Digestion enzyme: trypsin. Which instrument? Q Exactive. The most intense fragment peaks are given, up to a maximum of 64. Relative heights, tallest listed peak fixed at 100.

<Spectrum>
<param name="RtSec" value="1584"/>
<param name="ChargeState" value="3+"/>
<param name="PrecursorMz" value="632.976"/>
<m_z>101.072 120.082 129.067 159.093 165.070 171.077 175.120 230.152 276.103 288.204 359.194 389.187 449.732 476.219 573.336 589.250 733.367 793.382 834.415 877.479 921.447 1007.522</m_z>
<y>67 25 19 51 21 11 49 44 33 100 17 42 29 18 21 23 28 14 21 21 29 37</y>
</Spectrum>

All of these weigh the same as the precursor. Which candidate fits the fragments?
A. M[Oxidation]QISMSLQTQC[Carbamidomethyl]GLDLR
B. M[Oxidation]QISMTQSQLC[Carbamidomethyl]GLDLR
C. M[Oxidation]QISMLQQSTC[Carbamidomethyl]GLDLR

C (M[Oxidation]QISMLQQSTC[Carbamidomethyl]GLDLR).

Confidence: 0.99
Labelled peaks: {"y1": 175.120, "y2": 288.204, "y5": 573.336, "y6": 733.367, "y7": 834.415, "y8": 921.447, "b2": 276.103, "b3": 389.187, "b4": 476.219, "b5-H2O": 589.250, "Q immonium": 101.072}